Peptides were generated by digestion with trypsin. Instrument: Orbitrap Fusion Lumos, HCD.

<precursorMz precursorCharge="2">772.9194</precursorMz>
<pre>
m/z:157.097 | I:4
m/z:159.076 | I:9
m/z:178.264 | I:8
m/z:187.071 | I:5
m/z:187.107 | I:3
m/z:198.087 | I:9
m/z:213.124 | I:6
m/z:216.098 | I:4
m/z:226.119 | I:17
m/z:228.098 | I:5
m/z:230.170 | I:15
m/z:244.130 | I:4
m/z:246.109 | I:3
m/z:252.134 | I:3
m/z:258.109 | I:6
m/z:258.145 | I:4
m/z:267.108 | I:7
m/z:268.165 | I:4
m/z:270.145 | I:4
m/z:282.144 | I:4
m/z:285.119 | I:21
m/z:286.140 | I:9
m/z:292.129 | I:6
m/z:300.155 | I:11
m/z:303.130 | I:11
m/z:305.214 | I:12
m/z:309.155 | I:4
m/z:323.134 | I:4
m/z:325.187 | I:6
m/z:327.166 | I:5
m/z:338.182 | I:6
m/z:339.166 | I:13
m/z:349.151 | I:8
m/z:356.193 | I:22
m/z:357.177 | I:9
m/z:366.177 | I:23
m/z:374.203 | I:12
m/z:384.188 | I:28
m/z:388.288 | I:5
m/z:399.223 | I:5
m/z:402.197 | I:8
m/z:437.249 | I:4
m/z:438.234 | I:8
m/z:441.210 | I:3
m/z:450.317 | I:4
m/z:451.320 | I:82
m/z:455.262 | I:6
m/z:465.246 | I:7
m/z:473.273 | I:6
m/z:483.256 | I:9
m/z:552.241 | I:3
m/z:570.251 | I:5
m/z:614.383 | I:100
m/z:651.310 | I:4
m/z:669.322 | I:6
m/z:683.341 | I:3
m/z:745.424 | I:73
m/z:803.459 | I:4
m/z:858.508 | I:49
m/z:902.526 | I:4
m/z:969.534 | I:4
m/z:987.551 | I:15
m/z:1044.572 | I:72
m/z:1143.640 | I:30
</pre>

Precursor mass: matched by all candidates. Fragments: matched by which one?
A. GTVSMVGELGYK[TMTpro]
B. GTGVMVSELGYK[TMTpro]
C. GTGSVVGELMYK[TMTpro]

Candidate C, GTGSVVGELMYK[TMTpro]. For the b and y ions, the match counts are 4 for A, 4 for B and 11 for C.

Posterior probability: 0.99
Matched peaks: 157.10 int(VG); 159.08 b2; 187.07 int(GE); 187.11 int(SV); 198.09 b3-H2O; 216.10 b3; 226.12 int(GSV-H2O); 228.10 int(TGS-H2O); 244.13 int(GSV); 246.11 int(TGS); 282.14 int(GEL-H2O); 285.12 b4-H2O; 286.14 int(VGE); 300.16 int(GEL); 303.13 b4; 305.21 cleaved tag; 374.20 a5; 384.19 b5-H2O; 399.22 int(VGEL); 402.20 b5; 451.32 y1; 483.26 b6-H2O; 614.38 y2; 669.32 b8-H2O; 745.42 y3; 858.51 y4; 969.53 y5-H2O; 987.55 y5; 1044.57 y6; 1143.64 y7